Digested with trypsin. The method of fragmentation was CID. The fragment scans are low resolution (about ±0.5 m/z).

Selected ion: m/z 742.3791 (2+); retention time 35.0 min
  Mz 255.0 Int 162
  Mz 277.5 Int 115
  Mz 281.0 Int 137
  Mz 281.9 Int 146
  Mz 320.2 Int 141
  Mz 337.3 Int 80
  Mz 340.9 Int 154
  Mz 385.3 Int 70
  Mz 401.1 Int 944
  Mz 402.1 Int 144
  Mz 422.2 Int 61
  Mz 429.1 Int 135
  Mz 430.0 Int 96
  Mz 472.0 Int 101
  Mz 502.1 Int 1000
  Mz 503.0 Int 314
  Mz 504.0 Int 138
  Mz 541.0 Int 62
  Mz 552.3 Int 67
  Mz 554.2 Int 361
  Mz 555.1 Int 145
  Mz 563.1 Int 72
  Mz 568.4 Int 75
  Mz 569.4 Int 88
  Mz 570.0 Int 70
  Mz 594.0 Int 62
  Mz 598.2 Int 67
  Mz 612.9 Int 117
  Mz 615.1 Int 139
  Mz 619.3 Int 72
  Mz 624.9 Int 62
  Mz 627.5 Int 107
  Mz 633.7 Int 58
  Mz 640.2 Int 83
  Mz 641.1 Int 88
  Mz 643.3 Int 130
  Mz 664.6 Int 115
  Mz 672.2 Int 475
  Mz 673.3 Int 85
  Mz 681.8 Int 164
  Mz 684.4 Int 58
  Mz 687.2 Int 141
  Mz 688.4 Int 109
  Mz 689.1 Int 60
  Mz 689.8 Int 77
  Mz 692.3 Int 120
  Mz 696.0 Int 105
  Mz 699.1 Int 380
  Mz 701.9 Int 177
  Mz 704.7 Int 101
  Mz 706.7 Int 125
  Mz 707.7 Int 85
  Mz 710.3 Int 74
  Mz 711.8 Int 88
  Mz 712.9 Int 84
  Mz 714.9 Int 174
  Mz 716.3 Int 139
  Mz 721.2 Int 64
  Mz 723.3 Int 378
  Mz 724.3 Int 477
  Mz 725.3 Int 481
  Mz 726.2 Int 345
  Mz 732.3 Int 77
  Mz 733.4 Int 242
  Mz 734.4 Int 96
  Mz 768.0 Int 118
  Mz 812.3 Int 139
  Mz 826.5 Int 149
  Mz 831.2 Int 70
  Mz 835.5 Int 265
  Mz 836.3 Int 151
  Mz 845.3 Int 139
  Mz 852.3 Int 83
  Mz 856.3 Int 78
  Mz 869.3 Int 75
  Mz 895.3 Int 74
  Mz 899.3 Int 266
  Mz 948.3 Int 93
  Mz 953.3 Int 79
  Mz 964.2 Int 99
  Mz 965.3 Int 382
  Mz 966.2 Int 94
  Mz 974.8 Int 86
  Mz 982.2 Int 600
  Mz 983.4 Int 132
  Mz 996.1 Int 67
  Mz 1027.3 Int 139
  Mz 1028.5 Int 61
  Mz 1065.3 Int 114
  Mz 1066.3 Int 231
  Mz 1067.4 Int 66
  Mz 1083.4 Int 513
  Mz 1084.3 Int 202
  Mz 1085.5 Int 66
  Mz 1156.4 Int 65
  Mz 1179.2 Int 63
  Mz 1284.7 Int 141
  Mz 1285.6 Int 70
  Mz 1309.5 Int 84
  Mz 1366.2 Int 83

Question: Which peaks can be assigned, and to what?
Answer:
502.1  y4
401.1  y3
982.2  b9
1083.4  b10
672.2  y6
965.3  b9-NH3
699.1  b6
503.0  y4 isotope
899.3  y8
733.4  prec-H2O 2+
1066.3  b10-NH3
1084.3  b10 isotope
402.1  y3 isotope
1027.3  y9
615.1  y5
812.3  b7
429.1  a4
983.4  b9 isotope
706.7  y12 2+
1065.3  b10-H2O
966.2  b9-NH3 isotope
673.3  y6 isotope
1309.5  b12
852.3  b8-NH3
869.3  b8
598.2  y5-NH3
1067.4  b10-NH3 isotope
1028.5  y9 isotope
633.7  y11-H2O 2+

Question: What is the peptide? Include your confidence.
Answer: AQEQQNLGLTPER (confidence 0.99)

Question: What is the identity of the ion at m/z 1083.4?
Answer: m/z 1083.4 corresponds to b10, i.e. the first 10 residues (AQEQQNLGLT), charge 1+.

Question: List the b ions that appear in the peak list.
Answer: b6, b7, b8, b9, b10 and b12.